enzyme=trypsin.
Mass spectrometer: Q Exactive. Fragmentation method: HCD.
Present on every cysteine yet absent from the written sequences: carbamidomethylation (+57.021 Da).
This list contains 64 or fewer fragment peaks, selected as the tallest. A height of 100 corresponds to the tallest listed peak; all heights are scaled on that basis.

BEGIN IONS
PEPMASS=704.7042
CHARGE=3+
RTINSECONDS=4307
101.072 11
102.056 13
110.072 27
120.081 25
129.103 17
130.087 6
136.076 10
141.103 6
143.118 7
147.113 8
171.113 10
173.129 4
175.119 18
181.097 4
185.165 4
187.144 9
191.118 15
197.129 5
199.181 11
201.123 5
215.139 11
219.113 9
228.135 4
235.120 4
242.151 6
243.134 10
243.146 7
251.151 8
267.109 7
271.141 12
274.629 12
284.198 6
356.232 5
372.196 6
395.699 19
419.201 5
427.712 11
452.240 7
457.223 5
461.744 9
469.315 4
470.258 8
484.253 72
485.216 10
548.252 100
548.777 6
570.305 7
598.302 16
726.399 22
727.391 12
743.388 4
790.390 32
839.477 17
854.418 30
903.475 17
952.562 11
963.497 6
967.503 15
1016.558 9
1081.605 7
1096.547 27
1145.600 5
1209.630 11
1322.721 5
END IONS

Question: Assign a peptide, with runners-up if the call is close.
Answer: AFEHLQQLELIK[GG]PM[Oxidation]ER, secure

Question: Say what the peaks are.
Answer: 175.119 is y1, 548.252 is y4, 274.629 is y4(2+), 790.390 is y5, 395.699 is y5(2+), 903.475 is y6, 452.240 is y6(2+), 1016.558 is y7, 1145.600 is y8, 219.113 is b2, 485.216 is b4, 598.302 is b5, 854.418 is b7, 427.712 is b7(2+), 967.503 is b8, 484.253 is b8(2+), 1096.547 is b9, 548.777 is b9(2+), 1209.630 is b10, 1322.721 is b11, 839.477 is y6-CH4SO, 952.562 is y7-CH4SO, 1081.605 is y8-CH4SO, 419.201 is b7-NH3(2+), 191.118 is a2, 457.223 is a4, 570.305 is a5, 215.139 is int LE-CO, 242.151 is int LQ, 243.134 is int LE, 251.151 is int HL, 267.109 is int EH, 356.232 is int IK[GG], 469.315 is int LIK[GG], 101.072 is imm(Q), 102.056 is imm(E), 110.072 is imm(H), 120.081 is imm(F)